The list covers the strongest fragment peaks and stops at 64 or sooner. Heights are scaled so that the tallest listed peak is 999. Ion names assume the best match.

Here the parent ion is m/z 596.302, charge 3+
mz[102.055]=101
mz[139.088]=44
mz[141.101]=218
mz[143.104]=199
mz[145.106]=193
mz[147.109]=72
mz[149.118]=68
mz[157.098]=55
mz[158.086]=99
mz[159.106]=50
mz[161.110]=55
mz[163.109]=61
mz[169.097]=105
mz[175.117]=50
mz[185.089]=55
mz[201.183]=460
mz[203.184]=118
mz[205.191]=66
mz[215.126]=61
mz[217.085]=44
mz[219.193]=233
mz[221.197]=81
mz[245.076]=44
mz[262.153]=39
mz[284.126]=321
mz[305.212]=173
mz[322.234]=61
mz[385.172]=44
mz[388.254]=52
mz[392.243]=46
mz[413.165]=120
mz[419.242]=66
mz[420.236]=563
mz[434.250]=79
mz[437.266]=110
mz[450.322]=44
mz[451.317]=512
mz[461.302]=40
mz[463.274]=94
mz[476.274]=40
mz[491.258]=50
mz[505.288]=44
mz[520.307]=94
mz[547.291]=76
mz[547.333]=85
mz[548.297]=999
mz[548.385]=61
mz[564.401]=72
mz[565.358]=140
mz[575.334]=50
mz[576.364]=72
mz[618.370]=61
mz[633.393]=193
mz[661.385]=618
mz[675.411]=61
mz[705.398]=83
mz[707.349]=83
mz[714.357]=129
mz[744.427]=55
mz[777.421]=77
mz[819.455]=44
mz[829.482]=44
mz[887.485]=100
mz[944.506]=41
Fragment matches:
102.055 E immonium
141.101 int PA-CO
169.097 int PA
245.076 int DE
305.212 whole tag
392.243 a1
413.165 int PADE
420.236 b1
451.317 y1
520.307 a2
548.297 b2
565.358 y2
633.393 a3
661.385 b3
714.357 y3
829.482 b5
944.506 b6
Candidates:
* (itraq8)-DQLPADEC(mmts)NK(itraq8) (prob. 0.99)
PTMs: an iTRAQ 8-plex tag on the N-terminus, methylthio (MMTS) blocking on C8 and an iTRAQ 8-plex tag on K10
Elemental formula: C60[13C]14H123N19[15N]2O25S2
Theoretical neutral mass: 1785.8851 Da
Bonds covered: 8 of 9
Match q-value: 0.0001
Source protein: Stress-70 protein, mitochondrial (HSPA9, P38646)
Position in protein: 601-610
Order not fixed by the main ion series: P4-A5

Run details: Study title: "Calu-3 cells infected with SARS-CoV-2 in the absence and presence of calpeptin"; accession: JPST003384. Derived from Homo sapiens. The study examines how the proteome of the human lung adenocarcinoma cell line Calu-3 changes on SARS-CoV-2 infection. Infection was done with and without calpeptin, a cysteine protease inhibitor that acts on the viral protease Mpro and on host cathepsin L and calpain. Each sample was fractionated, apparently by cation exchange, and the fractions were analysed by LC-MS/MS. Sample conditions: strain: Calu-3; material: cells. Digestion enzyme: trypsin. Instrument: TripleTOF 5600.